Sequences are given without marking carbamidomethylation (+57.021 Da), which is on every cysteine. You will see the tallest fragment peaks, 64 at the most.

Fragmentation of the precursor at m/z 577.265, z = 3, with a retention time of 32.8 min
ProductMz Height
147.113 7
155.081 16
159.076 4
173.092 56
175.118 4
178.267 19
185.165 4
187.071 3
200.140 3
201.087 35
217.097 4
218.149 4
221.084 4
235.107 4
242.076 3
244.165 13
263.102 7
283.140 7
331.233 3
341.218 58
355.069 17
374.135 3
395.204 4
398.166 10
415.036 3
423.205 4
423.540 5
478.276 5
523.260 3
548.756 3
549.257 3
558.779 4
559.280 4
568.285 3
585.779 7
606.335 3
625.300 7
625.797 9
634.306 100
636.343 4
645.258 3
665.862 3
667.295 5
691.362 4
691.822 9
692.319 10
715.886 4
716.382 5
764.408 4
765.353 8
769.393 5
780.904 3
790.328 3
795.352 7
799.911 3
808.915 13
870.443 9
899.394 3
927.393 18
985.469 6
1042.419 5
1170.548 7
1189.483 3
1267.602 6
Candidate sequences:
#1 AEFDPGQDTYQHPPK [secure, 99%]
Modifications: none; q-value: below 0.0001; From protein: Aconitate hydratase, mitochondrial (ACO2, A0A2I3LLP0); Precursor neutral mass: 1728.773 Da; Stretches of unproven order: A1-E2, G6-Q7
Fragment assignments:
| m/z | ion |
|---|---|
| 147.113 | y1 |
| 244.165 | y2 |
| 341.218 | y3 |
| 478.276 | y4 |
| 606.335 | y5 |
| 769.393 | y6 |
| 870.443 | y7 |
| 985.469 | y8 |
| 1170.548 | y10 |
| 585.779 | y10++ |
| 1267.602 | y11 |
| 634.306 | y11++ |
| 691.822 | y12++ |
| 765.353 | y13++ |
| 201.087 | b2 |
| 548.756 | y9-NH3++ |
| 625.300 | y11-H2O++ |
| 625.797 | y11-NH3++ |
| 173.092 | a2 |
| 155.081 | int PG |
| 235.107 | int FD-CO |
| 263.102 | int FD |
| 283.140 | int PGQ |
| 398.166 | int DPGQ |
| 549.257 | y9-NH3++ isotope |
| 692.319 | y12++ isotope |
Probably mixed in: DAGM[+15.9949]QLQGYR/2 at m/z 577.77, with y1 175.118, b2 187.071, y3 395.204, y4 523.260, y5 636.343, y6 764.408

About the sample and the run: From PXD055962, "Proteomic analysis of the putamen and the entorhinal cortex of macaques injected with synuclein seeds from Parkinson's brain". Recorded for this sample: organism: Papio (baboon). Proteins were proteolysed with trypsin. Instrument: Orbitrap Fusion Lumos, HCD.